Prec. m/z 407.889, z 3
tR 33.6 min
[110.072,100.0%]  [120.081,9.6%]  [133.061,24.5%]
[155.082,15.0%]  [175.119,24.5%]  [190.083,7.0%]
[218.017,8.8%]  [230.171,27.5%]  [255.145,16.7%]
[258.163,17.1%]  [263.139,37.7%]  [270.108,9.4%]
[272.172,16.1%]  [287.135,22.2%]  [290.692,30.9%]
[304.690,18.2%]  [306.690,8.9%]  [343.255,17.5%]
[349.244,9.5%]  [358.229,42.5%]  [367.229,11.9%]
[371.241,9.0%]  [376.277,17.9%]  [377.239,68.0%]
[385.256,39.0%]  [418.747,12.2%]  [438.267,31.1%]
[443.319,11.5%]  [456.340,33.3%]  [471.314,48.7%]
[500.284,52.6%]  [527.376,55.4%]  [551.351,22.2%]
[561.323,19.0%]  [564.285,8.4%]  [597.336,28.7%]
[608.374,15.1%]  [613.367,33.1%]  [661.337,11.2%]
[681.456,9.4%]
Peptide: [TMT6plex]-FPSPEM[Oxidation]IR
Chance of being right: 90%
Lower-ranked matches: none in contention
Explained intensity: 22%; Backbone bonds with an ion: 4 of 7; Protein: Secretogranin-2 (Scg2, P10362); Location: 50-57; Species: Rattus norvegicus; Precursor neutral mass: 1220.645 Da; Residues whose order the peaks leave open: P2-S3, E5-I7
Peak identities: 120.081 imm F; 175.119 y1; 230.171 intact tag; 349.244 a1; 371.241 y3-CH4SO; 377.239 b1; 561.323 b3; 564.285 y4; 597.336 y5-CH4SO; 661.337 y5
Apparently also in the isolation window: [TMT6plex]-QIHIDIPR (3+, m/z 407.58): 272.172 y2; 385.256 y3; 471.314 b2; 500.284 y4; 608.374 b3; 613.367 y5

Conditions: Sample: Rattus norvegicus. Recorded for this sample: material: adenohypophysis; multiplexed conditions: negative control and GnRH (gonadorelin) treated. The digesting enzyme was trypsin. The mass spectrometer used was Q Exactive HF, with HCD as the fragmentation method.